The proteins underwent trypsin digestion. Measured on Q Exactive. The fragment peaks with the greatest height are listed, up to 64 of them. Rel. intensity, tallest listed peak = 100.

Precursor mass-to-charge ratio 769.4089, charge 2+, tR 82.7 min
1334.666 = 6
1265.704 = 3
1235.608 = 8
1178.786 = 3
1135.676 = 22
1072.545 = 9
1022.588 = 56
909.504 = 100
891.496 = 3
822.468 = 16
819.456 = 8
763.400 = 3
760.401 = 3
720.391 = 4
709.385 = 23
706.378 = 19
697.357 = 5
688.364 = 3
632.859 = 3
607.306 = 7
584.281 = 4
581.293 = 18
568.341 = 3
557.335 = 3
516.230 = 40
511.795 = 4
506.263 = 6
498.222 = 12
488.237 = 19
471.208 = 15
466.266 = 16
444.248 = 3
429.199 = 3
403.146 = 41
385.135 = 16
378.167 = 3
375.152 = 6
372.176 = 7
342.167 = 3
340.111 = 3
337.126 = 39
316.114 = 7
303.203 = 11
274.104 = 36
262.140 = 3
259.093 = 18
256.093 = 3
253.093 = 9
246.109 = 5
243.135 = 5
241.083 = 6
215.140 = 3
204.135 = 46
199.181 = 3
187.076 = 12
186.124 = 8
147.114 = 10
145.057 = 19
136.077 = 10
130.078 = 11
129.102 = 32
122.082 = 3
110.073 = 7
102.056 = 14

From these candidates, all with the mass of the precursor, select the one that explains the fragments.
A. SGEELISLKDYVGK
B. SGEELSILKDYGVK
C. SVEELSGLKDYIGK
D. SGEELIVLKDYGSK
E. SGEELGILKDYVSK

Option A. Matched b and y ion counts: 19 for A, 16 for B, 3 for C, 11 for D and 9 for E.

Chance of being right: 0.99
Fragment annotation:
147.114 y1
204.135 y2
303.203 y3
466.266 y4
581.293 y5
709.385 y6
822.468 y7
909.504 y8
1022.588 y9
511.795 y9++
1135.676 y10
568.341 y10++
632.859 y11++
274.104 b3
403.146 b4
516.230 b5
1072.545 b10
1235.608 b11
1334.666 b12
129.102 y1-H2O
186.124 y2-H2O
891.496 y8-H2O
256.093 b3-H2O
385.135 b4-H2O
498.222 b5-H2O
246.109 a3
375.152 a4
488.237 a5
760.401 precursor-H2O++
215.140 internal-EL-CO
241.083 internal-EE-H2O
243.135 internal-EL
259.093 internal-EE
316.114 internal-GEE
372.176 internal-EEL
378.167 internal-DYV
429.199 internal-GEEL
444.248 internal-SLKD
506.263 internal-KDYV
102.056 imm(E)
136.077 imm(Y)